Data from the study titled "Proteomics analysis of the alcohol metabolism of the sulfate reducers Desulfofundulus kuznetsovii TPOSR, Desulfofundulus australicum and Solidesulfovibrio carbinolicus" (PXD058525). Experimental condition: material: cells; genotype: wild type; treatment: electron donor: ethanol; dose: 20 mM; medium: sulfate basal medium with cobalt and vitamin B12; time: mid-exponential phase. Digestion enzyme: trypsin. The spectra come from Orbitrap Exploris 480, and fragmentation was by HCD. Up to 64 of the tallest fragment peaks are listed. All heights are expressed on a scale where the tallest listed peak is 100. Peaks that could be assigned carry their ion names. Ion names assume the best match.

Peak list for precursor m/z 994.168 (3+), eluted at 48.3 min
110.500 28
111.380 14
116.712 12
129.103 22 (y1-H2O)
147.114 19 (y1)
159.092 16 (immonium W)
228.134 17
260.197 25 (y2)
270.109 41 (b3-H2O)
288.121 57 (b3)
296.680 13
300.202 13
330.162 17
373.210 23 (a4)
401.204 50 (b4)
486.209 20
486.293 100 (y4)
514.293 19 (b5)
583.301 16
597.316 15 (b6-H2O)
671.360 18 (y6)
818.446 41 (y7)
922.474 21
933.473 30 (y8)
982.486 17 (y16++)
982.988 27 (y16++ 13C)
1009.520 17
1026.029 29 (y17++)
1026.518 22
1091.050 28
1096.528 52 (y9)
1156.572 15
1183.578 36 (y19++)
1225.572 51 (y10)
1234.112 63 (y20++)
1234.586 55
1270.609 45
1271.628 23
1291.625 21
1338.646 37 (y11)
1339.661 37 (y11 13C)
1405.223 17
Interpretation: ATDLLTWESPWDKVLEYDFNAPEIK - high, 99%
Modifications: none; Chemical formula: C139H202N30O43; Matched intensity: 67%; Protein match: Acetyl-coenzyme A synthetase (acs, A0A4P6HJB5); Position in protein: 53-77; Neutral mass: 2979.482 Da